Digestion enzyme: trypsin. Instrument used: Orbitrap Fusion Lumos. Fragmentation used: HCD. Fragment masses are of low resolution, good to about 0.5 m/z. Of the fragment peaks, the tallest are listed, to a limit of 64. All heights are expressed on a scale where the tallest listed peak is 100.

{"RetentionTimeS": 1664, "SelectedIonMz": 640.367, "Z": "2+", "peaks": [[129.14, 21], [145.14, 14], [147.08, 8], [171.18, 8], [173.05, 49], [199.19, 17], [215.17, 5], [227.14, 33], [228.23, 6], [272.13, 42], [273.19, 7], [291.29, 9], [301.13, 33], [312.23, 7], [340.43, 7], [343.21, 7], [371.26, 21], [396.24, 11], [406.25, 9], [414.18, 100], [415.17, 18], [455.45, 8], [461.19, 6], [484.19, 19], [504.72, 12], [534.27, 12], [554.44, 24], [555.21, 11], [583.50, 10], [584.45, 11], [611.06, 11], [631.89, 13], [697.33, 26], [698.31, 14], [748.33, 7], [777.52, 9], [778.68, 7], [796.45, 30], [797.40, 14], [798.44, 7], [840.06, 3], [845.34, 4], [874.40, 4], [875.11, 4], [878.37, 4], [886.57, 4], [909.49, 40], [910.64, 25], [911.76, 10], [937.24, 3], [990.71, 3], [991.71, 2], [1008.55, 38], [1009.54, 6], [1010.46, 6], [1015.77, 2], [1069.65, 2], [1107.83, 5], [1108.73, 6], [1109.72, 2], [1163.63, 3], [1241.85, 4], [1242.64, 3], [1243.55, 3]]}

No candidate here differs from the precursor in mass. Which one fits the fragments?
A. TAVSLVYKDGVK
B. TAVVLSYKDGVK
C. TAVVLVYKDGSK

C, which is TAVVLVYKDGSK. How many b and y ions does each candidate match? 8 for A, 12 for B and 18 for C.

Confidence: 0.99
Fragment assignments: {"173.05": "b2", "272.13": "b3", "909.49": "y8", "1008.55": "y9", "796.45": "y7", "697.33": "y6", "910.64": "y8 M+1", "554.44": "y10(2+)", "129.14": "y1-H2O", "371.26": "b4", "484.19": "b5", "145.14": "a2", "797.40": "y7 M+1", "698.31": "y6 M+1", "534.27": "y5", "504.72": "y9(2+)", "583.50": "b6", "406.25": "y4", "291.29": "y3", "147.08": "y1", "455.45": "y8(2+)", "343.21": "a4", "1009.54": "y9 M+1", "874.40": "b8"}